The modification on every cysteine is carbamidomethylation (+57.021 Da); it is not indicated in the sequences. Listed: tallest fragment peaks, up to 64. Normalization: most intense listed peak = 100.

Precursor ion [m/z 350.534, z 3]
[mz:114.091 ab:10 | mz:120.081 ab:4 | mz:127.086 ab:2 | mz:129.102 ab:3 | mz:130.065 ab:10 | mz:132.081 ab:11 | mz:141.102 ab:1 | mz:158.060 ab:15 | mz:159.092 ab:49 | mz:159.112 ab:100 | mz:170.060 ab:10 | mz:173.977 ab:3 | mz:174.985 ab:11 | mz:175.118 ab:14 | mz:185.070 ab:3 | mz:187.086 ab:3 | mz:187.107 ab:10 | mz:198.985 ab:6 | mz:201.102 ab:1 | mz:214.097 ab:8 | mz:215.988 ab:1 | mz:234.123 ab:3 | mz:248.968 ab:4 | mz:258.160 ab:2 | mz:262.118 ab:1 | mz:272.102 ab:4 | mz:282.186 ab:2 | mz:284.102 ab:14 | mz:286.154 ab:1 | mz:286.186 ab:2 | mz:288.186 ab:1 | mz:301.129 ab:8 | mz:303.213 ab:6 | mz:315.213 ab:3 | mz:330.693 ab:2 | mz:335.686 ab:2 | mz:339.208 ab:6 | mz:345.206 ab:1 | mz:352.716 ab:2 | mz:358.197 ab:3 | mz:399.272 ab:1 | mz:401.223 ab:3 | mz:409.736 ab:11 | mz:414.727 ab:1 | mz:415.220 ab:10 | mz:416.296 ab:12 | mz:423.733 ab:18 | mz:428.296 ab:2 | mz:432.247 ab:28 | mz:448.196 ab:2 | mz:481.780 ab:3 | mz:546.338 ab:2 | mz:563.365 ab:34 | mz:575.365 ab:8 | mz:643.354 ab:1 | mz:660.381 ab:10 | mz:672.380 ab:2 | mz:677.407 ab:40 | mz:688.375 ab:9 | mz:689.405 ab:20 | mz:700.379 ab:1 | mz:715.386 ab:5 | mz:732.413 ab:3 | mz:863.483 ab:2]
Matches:
1) SVWNFLKR: confident, 99%
PTMs: none
Formula: C50H76N14O11
Calculated monoisotopic mass: 1048.5818 Da
Bonds covered: 7 of 7
Precursor neutral mass: 1048.580 Da
Stretches of unproven order: none
Ions assigned: 120.08 imm F; 159.09 imm W; 159.11 a2; 175.12 y1; 187.11 b2; 234.12 internal-NF-CO; 258.16 internal-VW-CO; 262.12 internal-NF; 282.19 y4 2+; 286.15 internal-VW; 286.19 y2-NH3; 301.13 internal-WN; 303.21 y2; 330.69 y5-NH3 2+; 339.21 y5 2+; 399.27 y3-NH3; 416.30 y3; 423.73 y6-NH3 2+; 432.25 y6 2+; 448.20 internal-WNF; 481.78 y7 2+; 546.34 y4-NH3; 563.37 y4; 660.38 y5-NH3; 677.41 y5; 863.48 y6

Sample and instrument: The sample is from Homo sapiens. The digest was prepared with trypsin. The data were collected using HCD fragmentation.